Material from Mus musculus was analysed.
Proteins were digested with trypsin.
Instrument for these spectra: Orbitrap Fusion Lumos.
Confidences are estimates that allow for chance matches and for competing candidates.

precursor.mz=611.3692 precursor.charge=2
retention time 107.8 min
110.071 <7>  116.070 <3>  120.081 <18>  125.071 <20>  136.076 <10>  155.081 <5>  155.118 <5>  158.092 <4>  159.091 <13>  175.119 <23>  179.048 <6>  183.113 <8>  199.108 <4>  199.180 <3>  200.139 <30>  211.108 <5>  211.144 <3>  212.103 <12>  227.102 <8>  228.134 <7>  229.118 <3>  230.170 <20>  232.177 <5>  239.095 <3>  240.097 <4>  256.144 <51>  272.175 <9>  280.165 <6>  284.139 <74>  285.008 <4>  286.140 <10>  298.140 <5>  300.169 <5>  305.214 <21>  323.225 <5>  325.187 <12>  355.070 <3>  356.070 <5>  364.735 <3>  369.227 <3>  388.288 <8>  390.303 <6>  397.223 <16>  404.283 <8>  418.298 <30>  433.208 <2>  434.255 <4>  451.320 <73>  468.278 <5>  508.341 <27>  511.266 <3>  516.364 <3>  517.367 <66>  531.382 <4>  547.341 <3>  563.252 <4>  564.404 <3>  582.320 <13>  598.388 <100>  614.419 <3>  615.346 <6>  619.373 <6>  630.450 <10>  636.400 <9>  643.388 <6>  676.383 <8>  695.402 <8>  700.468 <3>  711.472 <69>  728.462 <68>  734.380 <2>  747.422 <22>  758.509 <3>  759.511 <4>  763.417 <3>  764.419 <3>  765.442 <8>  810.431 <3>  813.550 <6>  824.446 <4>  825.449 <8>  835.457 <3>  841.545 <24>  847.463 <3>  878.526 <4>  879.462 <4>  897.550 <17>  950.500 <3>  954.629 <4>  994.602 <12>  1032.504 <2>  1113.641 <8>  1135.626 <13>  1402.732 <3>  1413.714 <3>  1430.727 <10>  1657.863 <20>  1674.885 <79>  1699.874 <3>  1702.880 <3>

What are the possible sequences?
NLPWLFK[+304.2071] (strong, 95%)

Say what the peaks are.
120.081	Imm-F
159.091	Imm-W
200.139	a2
211.108	b2-NH3
228.134	b2
305.214	intact tag
325.187	b3
397.223	int LPW
451.320	y1
511.266	b4
598.388	y2
711.472	y3
897.550	y4
994.602	y5

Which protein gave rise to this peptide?
Exportin-5 (Xpo5, Q924C1), residues 1174 to 1180.

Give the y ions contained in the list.
y1, y2, y3, y4 and y5.

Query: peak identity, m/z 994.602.
m/z 994.602 = y5; the last 5 residues (PWLFK), charge 1+.

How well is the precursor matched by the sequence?
-0.3 ppm, based on a calculated m/z of 611.3694.